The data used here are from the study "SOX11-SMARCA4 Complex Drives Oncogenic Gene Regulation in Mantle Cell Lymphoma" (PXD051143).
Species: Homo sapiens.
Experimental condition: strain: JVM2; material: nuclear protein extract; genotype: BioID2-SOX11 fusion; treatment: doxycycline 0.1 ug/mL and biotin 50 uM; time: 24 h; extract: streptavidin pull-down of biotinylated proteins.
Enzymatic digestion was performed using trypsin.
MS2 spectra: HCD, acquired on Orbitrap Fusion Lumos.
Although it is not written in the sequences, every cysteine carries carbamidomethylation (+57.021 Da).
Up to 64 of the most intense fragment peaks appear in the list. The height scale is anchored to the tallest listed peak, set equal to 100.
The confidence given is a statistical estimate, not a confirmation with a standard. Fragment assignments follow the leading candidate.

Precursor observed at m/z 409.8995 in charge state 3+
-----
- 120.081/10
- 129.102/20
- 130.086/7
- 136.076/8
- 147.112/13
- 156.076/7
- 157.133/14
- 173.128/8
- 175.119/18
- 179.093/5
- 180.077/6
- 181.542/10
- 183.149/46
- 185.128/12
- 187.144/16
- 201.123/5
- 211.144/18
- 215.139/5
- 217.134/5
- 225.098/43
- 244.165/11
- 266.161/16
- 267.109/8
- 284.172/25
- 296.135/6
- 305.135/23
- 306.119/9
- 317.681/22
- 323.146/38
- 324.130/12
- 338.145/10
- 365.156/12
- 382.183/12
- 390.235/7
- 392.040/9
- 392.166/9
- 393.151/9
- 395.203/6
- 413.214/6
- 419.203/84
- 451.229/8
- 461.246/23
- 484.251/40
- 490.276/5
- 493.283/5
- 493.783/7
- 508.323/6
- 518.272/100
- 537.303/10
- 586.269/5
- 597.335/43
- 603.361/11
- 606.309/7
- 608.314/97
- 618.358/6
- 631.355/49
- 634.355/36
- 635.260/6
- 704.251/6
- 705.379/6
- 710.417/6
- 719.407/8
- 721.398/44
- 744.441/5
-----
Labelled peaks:
* 147.11 = y1 +K
* 284.17 = y2 +H
* 413.21 = y3 +E
* 484.25 = y4 +A
* 597.34 = y5 +L
* 710.42 = y6 +L
* 419.20 = b3 +RFD
* 518.27 = b4 +V
* 631.36 = b5 +L
* 744.44 = b6 +L
* 129.10 = y1-H2O
* 130.09 = y1-NH3
* 266.16 = y2-H2O
* 395.20 = y3-H2O
* 490.28 = a4
* 603.36 = a5
* 338.15 = int. AEH
* 451.23 = int. LAEH
* 120.08 = imm. F
Match: RFDVLLAEHK
Confidence: secure
Calculated monoisotopic mass: 1226.6772 Da | Mass error: -0.4 ppm | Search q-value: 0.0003 | Source protein: Ataxin-7 (ATXN7, O15265) | Organism: Homo sapiens | Precursor neutral mass: 1226.677 Da